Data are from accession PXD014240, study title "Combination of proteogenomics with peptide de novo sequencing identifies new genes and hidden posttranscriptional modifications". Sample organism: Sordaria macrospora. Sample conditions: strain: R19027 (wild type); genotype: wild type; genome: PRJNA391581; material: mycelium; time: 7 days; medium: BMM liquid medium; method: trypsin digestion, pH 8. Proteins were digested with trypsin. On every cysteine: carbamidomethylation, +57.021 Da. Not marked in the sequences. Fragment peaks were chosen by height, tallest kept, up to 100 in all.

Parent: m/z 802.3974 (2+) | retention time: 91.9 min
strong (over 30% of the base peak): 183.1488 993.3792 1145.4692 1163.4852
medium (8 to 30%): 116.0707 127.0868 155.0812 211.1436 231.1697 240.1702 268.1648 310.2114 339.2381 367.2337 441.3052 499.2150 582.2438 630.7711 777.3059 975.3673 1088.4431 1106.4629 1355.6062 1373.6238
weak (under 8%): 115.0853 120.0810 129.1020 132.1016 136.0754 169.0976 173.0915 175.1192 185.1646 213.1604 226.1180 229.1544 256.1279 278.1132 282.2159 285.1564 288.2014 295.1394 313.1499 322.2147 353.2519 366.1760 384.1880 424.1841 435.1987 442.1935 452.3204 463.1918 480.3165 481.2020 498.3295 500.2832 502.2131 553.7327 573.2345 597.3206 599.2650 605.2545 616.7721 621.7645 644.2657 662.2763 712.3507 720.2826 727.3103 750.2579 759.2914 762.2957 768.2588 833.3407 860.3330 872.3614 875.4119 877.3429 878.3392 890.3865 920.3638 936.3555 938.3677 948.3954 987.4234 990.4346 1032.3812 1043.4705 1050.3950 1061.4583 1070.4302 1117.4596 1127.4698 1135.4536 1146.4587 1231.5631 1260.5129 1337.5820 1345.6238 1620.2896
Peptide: GPASADYDTDLGPLVL - very strong
Calculated monoisotopic mass: 1602.7777 Da | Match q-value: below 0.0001 | Observed mass: 1602.780 Da | Cleavage: one end was not made by the enzyme
Annotated peaks:
a2: 127.0868
y1: 132.1016
immonium Y: 136.0754
b2: 155.0812
int PA: 169.0976
int PL-28: 183.1488
int PL: 211.1436
y2-18: 213.1604
b3: 226.1180
y2: 231.1697
int PAS: 256.1279
int LGP: 268.1648
a4: 285.1564
b4-18: 295.1394
int PLV: 310.2114
b4: 313.1499
b5-18: 366.1760
int GPLV: 367.2337
b5: 384.1880
y4: 441.3052
int PASAD: 442.1935
b6-18: 481.2020
y5: 498.3295
b6: 499.2150
int PASADY: 605.2545
b7-18: 644.2657
b7: 662.2763
b8-18: 759.2914
b8: 777.3059
b9-18: 860.3330
b9: 878.3392
b10-18: 975.3673
b10: 993.3792
b11-18: 1088.4431
b11: 1106.4629
b12-18: 1145.4692
b12: 1163.4852
a14: 1345.6238
b14-18: 1355.6062
b14: 1373.6238